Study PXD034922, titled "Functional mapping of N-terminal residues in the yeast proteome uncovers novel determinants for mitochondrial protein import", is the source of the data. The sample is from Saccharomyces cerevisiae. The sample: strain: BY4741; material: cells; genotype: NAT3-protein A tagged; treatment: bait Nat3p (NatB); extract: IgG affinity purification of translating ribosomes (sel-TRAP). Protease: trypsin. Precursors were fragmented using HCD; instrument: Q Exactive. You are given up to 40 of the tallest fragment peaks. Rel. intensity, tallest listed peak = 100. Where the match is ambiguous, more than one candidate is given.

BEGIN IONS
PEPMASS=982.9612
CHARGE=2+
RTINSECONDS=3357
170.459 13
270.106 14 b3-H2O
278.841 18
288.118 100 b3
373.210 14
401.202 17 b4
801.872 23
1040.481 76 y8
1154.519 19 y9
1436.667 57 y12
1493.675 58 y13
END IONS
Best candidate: ATDLAGPANNPNEFMQFK
Probability correct: 0.90
Also possible: nothing close
Modifications: none
Elemental formula: C86H129N23O28S
Monoisotopic mass: 1963.9098 Da
Precursor error: -1.0 ppm
Intensity explained: 83%
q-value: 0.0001
Protein: Pre-mRNA-splicing factor 8 (PRP8, P33334)
Protein's organism: Saccharomyces cerevisiae
Stretches of unproven order: A1-D3, P7-N9, P11-K18